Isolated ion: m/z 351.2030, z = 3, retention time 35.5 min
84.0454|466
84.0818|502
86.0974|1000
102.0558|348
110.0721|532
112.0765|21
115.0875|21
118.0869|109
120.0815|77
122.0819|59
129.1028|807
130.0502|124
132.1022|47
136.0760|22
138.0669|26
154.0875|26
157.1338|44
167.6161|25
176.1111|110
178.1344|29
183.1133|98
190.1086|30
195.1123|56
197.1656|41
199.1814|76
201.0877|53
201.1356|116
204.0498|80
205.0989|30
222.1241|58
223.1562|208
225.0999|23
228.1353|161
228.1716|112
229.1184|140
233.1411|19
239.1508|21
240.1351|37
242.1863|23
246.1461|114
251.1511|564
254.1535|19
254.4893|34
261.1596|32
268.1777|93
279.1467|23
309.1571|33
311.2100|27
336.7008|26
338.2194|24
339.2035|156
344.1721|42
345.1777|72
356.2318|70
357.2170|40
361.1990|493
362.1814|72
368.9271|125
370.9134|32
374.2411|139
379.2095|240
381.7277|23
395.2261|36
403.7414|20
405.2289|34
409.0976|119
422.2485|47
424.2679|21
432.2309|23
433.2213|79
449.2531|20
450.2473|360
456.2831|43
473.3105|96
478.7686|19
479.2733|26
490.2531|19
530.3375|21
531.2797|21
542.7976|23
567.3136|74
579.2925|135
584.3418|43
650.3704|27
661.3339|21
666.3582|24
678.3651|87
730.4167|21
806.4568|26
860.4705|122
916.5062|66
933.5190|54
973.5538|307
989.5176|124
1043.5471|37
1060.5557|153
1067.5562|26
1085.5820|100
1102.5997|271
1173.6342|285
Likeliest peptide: HLQAEVKQV, 99%
Molecular formula: C46H78N14O14
Calculated mass: 1050.5822 Da
Intensity explained: 57%
Bond coverage: 7 of 8
Matched peaks:
- y1, 118.0869
- y2, 246.1461
- y3, 374.2411
- y4, 473.3105
- b2, 251.1511
- b3, 379.2095
- b3++, 190.1086
- b4, 450.2473
- b5, 579.2925
- b6, 678.3651
- b7, 806.4568
- y2-H2O, 228.1353
- y2-NH3, 229.1184
- y3-H2O, 356.2318
- y3-NH3, 357.2170
- y4-NH3, 456.2831
- y5-H2O, 584.3418
- y8-NH3++, 449.2531
- b2-H2O, 233.1411
- b3-H2O, 361.1990
- b3-NH3, 362.1814
- b4-NH3, 433.2213
- b6-NH3, 661.3339
- b8-H2O, 916.5062
- a2, 223.1562
- internal AE, 201.0877
- internal VK, 228.1716
- Imm-E-H2O, 84.0454
- Imm-K-NH3, 84.0818
- Imm-L/I, 86.0974
- Imm-E, 102.0558
- Imm-H, 110.0721

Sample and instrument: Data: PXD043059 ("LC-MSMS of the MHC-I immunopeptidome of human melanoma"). Sample origin: Homo sapiens. Sample details: extract: MHC class I immunoprecipitated peptides. These are peptides measured without any protease digest. Acquisition was done on orbitrap.